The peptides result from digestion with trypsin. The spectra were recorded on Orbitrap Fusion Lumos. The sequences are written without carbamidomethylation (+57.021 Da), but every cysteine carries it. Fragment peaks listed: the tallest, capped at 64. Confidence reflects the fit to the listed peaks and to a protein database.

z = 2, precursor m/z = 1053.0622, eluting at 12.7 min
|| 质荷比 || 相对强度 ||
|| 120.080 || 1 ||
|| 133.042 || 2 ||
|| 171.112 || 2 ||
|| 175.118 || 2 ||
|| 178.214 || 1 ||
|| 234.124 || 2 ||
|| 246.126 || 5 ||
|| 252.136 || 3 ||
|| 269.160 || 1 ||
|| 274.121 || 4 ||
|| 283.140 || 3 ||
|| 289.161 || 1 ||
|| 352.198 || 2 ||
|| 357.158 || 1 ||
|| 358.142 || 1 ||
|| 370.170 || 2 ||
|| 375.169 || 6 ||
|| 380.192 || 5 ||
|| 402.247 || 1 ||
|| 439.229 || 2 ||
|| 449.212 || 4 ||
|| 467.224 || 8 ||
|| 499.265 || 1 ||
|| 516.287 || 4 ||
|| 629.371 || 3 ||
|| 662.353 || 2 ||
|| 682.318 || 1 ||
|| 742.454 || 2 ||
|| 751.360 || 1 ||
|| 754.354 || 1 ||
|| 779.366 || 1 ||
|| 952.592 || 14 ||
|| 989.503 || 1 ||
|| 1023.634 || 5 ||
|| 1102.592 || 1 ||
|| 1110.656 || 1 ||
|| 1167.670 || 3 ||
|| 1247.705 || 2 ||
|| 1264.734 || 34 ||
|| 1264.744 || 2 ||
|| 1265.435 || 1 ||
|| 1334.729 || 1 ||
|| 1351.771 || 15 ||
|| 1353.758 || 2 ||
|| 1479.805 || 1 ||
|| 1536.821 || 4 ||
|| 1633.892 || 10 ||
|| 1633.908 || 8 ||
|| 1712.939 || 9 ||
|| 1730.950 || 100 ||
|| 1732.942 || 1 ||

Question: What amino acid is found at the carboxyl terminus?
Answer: Arginine [R].

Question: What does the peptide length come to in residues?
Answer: 20 amino acid residues.

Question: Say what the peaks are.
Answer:
ion	m/z
a1	133.042
y1	175.118
a2	246.126
internal PPG	252.136
b2	274.121
internal PGQ	283.140
y2	289.161
b3-H2O	357.158
internal PGQS	370.170
b3	375.169
internal PPGQ	380.192
y3	402.247
internal PPGQS	467.224
y4-NH3	499.265
y4	516.287
y5	629.371
y6	742.454
b7	754.354
y8	952.592
y9	1023.634
y10	1110.656
y11	1167.670
y12-NH3	1247.705
y12	1264.734
y13-NH3	1334.729
y13	1351.771
y16	1633.908
y17-H2O	1712.939
y17	1730.950

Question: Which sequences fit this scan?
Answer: CLTPPGQSPGSAPIIININR
Confidence: secure

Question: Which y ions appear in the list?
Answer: y1, y2, y3, y4, y5, y6, y8, y9, y10, y11, y12, y13, y16 and y17.

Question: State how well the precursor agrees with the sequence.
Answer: From the calculated m/z, 1053.0622, an error of 0.0 ppm follows.

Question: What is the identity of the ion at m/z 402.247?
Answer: m/z 402.247 is due to y3, that is, the last 3 residues (INR), charge 1+.